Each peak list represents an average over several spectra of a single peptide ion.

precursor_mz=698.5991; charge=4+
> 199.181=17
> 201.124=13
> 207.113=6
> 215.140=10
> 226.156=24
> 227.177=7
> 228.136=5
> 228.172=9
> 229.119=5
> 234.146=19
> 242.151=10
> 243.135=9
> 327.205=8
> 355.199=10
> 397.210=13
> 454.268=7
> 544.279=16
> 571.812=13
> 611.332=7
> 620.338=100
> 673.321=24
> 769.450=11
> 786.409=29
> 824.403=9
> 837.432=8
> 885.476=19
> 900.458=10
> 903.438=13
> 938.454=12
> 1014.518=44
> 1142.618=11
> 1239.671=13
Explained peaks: 199.18 = internal LI-28, 201.12 = internal EV-28, 215.14 = internal IE-28, 226.16 = internal PK, 227.18 = internal LI, 228.17 = b2, 229.12 = internal EV, 234.15 = y2, 243.14 = internal IE, 355.20 = internal PKE, 397.21 = y3, 454.27 = internal PKEV, 544.28 = y4, 571.81 = y9(2+), 611.33 = y10-18(2+), 620.34 = y10(2+), 673.32 = y5, 769.45 = b7, 786.41 = y6, 885.48 = y7, 938.45 = y16(2+), 1014.52 = y8, 1142.62 = y9, 1239.67 = y10
Call: VKGLIEEM[+15.9949]ASAYEDPKEVIEFYSK
Chance of being right: 99%
PTMs: oxidation on M8 | Species: Escherichia coli | Order taken from the database: V1-K2, G3-E7, A9-D14, S23-K24

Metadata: The origin of the sample is Escherichia coli. Ions fragmented via HCD.